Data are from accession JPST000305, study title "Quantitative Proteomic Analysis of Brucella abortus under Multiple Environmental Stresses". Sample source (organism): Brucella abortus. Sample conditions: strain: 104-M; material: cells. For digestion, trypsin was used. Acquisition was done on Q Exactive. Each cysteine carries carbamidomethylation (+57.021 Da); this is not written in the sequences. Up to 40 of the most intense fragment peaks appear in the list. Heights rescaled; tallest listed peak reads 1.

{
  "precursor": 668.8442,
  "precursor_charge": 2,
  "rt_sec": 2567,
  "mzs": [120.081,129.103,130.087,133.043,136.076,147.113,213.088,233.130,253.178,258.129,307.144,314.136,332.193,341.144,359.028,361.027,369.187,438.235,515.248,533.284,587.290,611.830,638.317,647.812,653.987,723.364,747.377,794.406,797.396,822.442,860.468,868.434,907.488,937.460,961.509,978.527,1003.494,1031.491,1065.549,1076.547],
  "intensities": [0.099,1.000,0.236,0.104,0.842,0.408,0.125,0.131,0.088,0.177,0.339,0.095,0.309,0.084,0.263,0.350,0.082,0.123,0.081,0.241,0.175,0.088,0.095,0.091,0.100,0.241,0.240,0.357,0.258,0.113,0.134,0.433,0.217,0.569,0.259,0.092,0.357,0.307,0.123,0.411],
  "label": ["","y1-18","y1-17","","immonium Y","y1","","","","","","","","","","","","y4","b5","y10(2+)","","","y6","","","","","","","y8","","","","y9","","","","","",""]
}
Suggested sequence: DGVKDALAEAGYK
Confidence in the match: very strong
Modified residues: none
Calculated monoisotopic mass: 1335.6670 Da
Mass error: +5.1 ppm
Share of listed intensity explained: 38%
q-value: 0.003
Protein match: ABC transporter, periplasmic substrate-binding protein, hypothetical (BruAb1_2028, Q57AK5)
Residues: 45-57